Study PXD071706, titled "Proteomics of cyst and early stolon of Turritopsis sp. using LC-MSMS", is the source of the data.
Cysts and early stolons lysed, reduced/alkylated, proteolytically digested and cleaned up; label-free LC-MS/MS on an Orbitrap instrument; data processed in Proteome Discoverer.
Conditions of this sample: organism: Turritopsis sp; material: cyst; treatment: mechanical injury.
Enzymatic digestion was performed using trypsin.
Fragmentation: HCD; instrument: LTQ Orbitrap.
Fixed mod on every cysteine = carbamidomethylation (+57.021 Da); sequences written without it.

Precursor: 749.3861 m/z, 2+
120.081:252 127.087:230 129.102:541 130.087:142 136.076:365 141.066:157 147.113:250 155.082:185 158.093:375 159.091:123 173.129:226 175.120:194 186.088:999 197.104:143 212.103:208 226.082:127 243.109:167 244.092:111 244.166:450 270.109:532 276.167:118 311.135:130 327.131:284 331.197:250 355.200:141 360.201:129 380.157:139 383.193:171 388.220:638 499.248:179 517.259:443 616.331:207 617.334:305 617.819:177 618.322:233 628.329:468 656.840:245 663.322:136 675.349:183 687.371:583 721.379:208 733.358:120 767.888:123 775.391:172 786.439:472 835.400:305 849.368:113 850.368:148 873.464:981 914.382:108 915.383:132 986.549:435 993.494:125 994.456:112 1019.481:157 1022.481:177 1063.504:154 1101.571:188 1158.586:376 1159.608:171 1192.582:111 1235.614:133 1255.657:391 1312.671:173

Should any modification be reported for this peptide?
No.

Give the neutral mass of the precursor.
It is 1496.758 Da, since (m/z − 1.00728) × 2 gives that value.

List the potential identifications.
NAGPGDLSVAVEGPSK - firm

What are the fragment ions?
147.113 y1; 331.197 y3; 388.220 y4; 517.259 y5; 616.331 y6; 687.371 y7; 786.439 y8; 873.464 y9; 986.549 y10; 1101.571 y11; 1158.586 y12; 1255.657 y13; 628.329 y13^2; 1312.671 y14; 656.840 y14^2; 186.088 b2; 243.109 b3; 129.102 y1-H2O; 130.087 y1-NH3; 499.248 y5-H2O; 226.082 b3-NH3; 380.157 b5-NH3; 158.093 a2; 127.087 int. GP-CO; 155.082 int. GP; 212.103 int. GPG; 270.109 int. PGD; 327.131 int. GPGD; 383.193 int. PGDL

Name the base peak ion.
It is b2 at m/z 186.088: the first 2 residues (NA), charge 1+.

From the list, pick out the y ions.
y1, y3, y4, y5, y6, y7, y8, y9, y10, y11, y12, y13 and y14.

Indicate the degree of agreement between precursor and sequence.
The mass error is +7.0 ppm, as the calculated m/z is 749.3808.

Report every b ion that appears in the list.
b2 and b3.